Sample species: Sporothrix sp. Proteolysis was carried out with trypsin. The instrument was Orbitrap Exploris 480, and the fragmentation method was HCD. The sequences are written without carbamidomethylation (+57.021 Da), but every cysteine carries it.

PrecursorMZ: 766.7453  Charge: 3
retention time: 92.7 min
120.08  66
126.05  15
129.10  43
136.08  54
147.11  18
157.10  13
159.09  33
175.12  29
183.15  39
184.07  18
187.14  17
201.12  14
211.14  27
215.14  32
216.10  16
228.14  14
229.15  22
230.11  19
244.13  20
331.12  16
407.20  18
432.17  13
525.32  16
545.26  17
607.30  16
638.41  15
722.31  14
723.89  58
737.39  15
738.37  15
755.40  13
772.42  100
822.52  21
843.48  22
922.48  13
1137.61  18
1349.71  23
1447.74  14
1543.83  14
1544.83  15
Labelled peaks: y1 +K at 147.11, y5 at 525.32, y6 +I at 638.41, y8 +AL at 822.52, y12 at 1349.71, y13^2 +P at 723.89, y14 +P at 1543.83, y14^2 at 772.42, b2 +IT at 215.14, b5 +DNT at 545.26, b7 +PI at 755.40, y1-H2O at 129.10, y2-NH3 at 201.12, b7-H2O at 737.39, b7-NH3 at 738.37, a2 at 187.14, int. PI-CO at 183.15, int. PI at 211.14, int. NT at 216.10, int. TDN at 331.12, int. PPPD at 407.20, int. PPPDWE at 722.31, W immonium at 159.09, y14 13C at 1544.83
Sequences that fit:
#1 ITDNTPIPPPDWEALIGHIAK [strong, 90%]
Formula: C106H164N26O31; Calculated monoisotopic mass: 2297.2056 Da; Intensity explained: 62%; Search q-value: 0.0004; Protein: Replication factor C (RF-C) subunit (RFC5, A0ABP0BDG1); Residues: 240-260; Measured neutral mass: 2297.214 Da; Order taken from the database: I1-T2, D3-T5, P6-I7, P10-E13, A14-L15, G17-A20